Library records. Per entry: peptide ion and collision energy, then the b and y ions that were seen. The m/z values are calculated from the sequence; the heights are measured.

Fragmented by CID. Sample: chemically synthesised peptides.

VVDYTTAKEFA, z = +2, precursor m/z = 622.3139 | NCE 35
BEGIN PEAKS
199.144 ... 7 b2
237.123 ... 13 y2
314.171 ... 12 b3
366.166 ... 5 y3
439.735 ... 1 b8^2+
477.234 ... 11 b4
494.261 ... 17 y4
504.256 ... 17 b9^2+
523.245 ... 4 y9^2+
565.298 ... 21 y5
572.780 ... 8 y10^2+
578.282 ... 100 b5
666.346 ... 26 y6
679.330 ... 6 b6
750.367 ... 15 b7
767.393 ... 31 y7
878.462 ... 11 b8
930.457 ... 14 y8
1007.504 ... 61 b9
1045.484 ... 50 y9
1154.573 ... 6 b10
END PEAKS

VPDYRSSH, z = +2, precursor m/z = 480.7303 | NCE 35
BEGIN PEAKS
156.077 ... 2 y1
197.128 ... 2 b2
312.155 ... 4 b3
325.156 ... 10 y5^2+
382.670 ... 10 y6^2+
431.196 ... 100 y7^2+
649.305 ... 8 y5
764.332 ... 9 y6
805.384 ... 3 b7
861.385 ... 4 y7
END PEAKS

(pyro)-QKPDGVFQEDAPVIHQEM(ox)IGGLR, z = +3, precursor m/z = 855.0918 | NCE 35
BEGIN PEAKS
345.224 ... 1 y3
402.246 ... 6 y4
452.214 ... 17 b4
509.235 ... 1 b5
515.330 ... 3 y5
528.766 ... 13 y9^2+
564.254 ... 1 b10^2+
585.308 ... 8 y10^2+
599.772 ... 3 b11^2+
608.304 ... 12 b6
634.843 ... 1 y11^2+
648.299 ... 2 b12^2+
662.365 ... 5 y6
683.369 ... 16 y12^2+
697.833 ... 1 b13^2+
718.888 ... 100 y13^2+
754.375 ... 17 b14^2+
755.372 ... 7 b7
776.401 ... 14 y14^2+
791.408 ... 14 y7
822.904 ... 9 b15^2+
840.922 ... 8 y15^2+
883.431 ... 5 b8
886.934 ... 10 b16^2+
904.952 ... 9 y16^2+
919.467 ... 17 y8
951.455 ... 5 b17^2+
978.486 ... 43 y17^2+
1012.473 ... 2 b9
1024.973 ... 14 b18^2+
1028.020 ... 6 y18^2+
1056.526 ... 59 y9
1081.515 ... 4 b19^2+
1110.026 ... 2 b20^2+
1114.044 ... 5 y20^2+
1127.500 ... 42 b10
1138.536 ... 1 b21^2+
1162.571 ... 18 y21^2+
1169.609 ... 5 y10
1195.078 ... 3 b22^2+
1198.537 ... 11 b11
1268.678 ... 2 y11
1295.590 ... 1 b12
1365.731 ... 4 y12
1394.659 ... 5 b13
1436.768 ... 3 y13
1507.743 ... 7 b14
END PEAKS

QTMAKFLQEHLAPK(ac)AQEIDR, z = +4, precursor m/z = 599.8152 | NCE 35
BEGIN PEAKS
175.119 ... 2 y1
230.114 ... 2 b2
266.640 ... 1 y4^2+
290.146 ... 7 y2
330.669 ... 11 y5^2+
354.181 ... 1 b6^2+
357.193 ... 5 y9^3+
366.188 ... 5 y6^2+
403.230 ... 31 y3
405.538 ... 1 b10^3+
432.191 ... 1 b4
443.232 ... 2 b11^3+
451.241 ... 1 y7^2+
466.911 ... 6 b12^3+
483.588 ... 2 y12^3+
499.767 ... 92 y8^2+
526.274 ... 3 y13^3+
532.273 ... 47 y4
535.285 ... 6 y9^2+
539.273 ... 2 b9^2+
555.964 ... 60 b14^3+
560.286 ... 2 b5
563.969 ... 4 y14^3+
579.643 ... 53 b15^3+
591.828 ... 100 y10^2+
607.803 ... 2 b10^2+
612.992 ... 1 y15^3+
622.329 ... 7 b16^3+
655.690 ... 5 y16^3+
660.331 ... 54 y5
664.345 ... 5 b11^2+
665.344 ... 34 b17^3+
679.369 ... 3 y17^3+
699.864 ... 41 b12^2+
703.038 ... 2 b18^3+
707.354 ... 3 b6
723.049 ... 13 y18^3+
724.878 ... 2 y12^2+
731.368 ... 28 y6
741.381 ... 4 b19^3+
748.390 ... 39 b13^2+
756.732 ... 32 y19^3+
788.908 ... 5 y13^2+
820.439 ... 2 b7
833.443 ... 32 b14^2+
845.450 ... 1 y14^2+
868.961 ... 27 b15^2+
901.474 ... 1 y7
932.991 ... 6 b16^2+
997.512 ... 3 b17^2+
998.527 ... 7 y8
END PEAKS

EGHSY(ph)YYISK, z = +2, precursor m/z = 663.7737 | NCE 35
BEGIN PEAKS
234.145 ... 18 y2
324.130 ... 6 b3
347.229 ... 8 y3
411.162 ... 3 b4
502.212 ... 1 y7^2+
510.292 ... 7 y4
570.742 ... 100 y8^2+
590.721 ... 3 b9^2+
599.252 ... 28 y9^2+
673.356 ... 16 y5
817.255 ... 1 b6
916.385 ... 18 y6
980.319 ... 5 b7
1003.417 ... 41 y7
1093.403 ... 18 b8
1180.435 ... 8 b9
END PEAKS

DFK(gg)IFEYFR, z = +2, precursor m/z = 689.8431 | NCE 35
BEGIN PEAKS
322.187 ... 9 y2
447.721 ... 1 b6^2+
485.251 ... 16 y3
505.241 ... 36 b3
558.795 ... 100 y7^2+
614.293 ... 18 y4
618.325 ... 29 b4
632.330 ... 40 y8^2+
761.362 ... 54 y5
765.393 ... 8 b5
874.446 ... 51 y6
894.436 ... 6 b6
1057.499 ... 5 b7
1116.584 ... 3 y7
1204.567 ... 5 b8
END PEAKS

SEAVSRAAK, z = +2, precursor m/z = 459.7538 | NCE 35
BEGIN PEAKS
147.113 ... 9 y1
217.082 ... 57 b2
218.150 ... 8 y2
288.119 ... 48 b3
289.187 ... 9 y3
316.198 ... 6 y6^2+
351.716 ... 100 y7^2+
386.701 ... 2 b8^2+
387.187 ... 8 b4
416.238 ... 12 y8^2+
445.288 ... 15 y4
532.320 ... 77 y5
630.321 ... 7 b6
631.389 ... 43 y6
701.358 ... 9 b7
702.426 ... 78 y7
772.395 ... 41 b8
END PEAKS

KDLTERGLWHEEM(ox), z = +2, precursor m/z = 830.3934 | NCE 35
BEGIN PEAKS
424.138 ... 4 y3
561.197 ... 26 y4
587.304 ... 5 b5
618.828 ... 21 b10^2+
652.290 ... 2 y10^2+
683.349 ... 33 b11^2+
708.832 ... 47 y11^2+
743.405 ... 11 b6
747.277 ... 100 y5
747.870 ... 46 b12^2+
766.346 ... 35 y12^2+
800.426 ... 11 b7
913.510 ... 26 b8
917.382 ... 7 y7
1073.483 ... 11 y8
1099.589 ... 46 b9
1202.526 ... 4 y9
1236.648 ... 26 b10
1303.574 ... 4 y10
1365.691 ... 12 b11
1416.658 ... 4 y11
END PEAKS

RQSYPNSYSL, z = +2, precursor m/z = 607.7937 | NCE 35
BEGIN PEAKS
219.134 ... 19 y2
285.167 ... 1 b2
372.199 ... 6 b3
382.197 ... 5 y3
417.199 ... 3 b7^2+
469.229 ... 3 y4
498.730 ... 16 b8^2+
535.262 ... 42 b4
542.246 ... 100 b9^2+
583.272 ... 2 y5
680.325 ... 37 y6
746.358 ... 5 b6
833.390 ... 10 b7
843.388 ... 1 y7
930.420 ... 2 y8
996.453 ... 41 b8
1083.485 ... 5 b9
END PEAKS

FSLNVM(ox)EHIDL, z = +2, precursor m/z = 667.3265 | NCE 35
BEGIN PEAKS
235.108 ... 6 b2
247.129 ... 5 y2
313.661 ... 1 y5^2+
348.192 ... 2 b3
360.213 ... 4 y3
436.713 ... 2 y7^2+
462.235 ... 11 b4
487.724 ... 6 b8^2+
493.734 ... 3 y8^2+
497.272 ... 10 y4
544.266 ... 31 b9^2+
550.276 ... 42 y9^2+
561.303 ... 15 b5
593.792 ... 22 y10^2+
601.779 ... 100 b10^2+
626.314 ... 24 y5
708.339 ... 6 b6
773.350 ... 40 y6
837.381 ... 4 b7
872.418 ... 20 y7
974.440 ... 8 b8
986.461 ... 32 y8
1087.524 ... 14 b9
1099.545 ... 13 y9
1186.577 ... 4 y10
1202.551 ... 2 b10
END PEAKS

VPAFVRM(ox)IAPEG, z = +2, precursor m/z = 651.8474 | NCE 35
BEGIN PEAKS
302.135 ... 48 y3
373.172 ... 10 y4
415.234 ... 3 b4
465.765 ... 2 b8^2+
486.256 ... 2 y5
501.284 ... 5 b9^2+
514.302 ... 3 b5
549.810 ... 6 b10^2+
602.313 ... 16 y11^2+
614.331 ... 12 b11^2+
633.291 ... 4 y6
670.404 ... 1 b6
789.392 ... 6 y7
888.461 ... 4 y8
930.523 ... 20 b8
1001.560 ... 100 b9
1035.529 ... 3 y9
1106.566 ... 4 y10
END PEAKS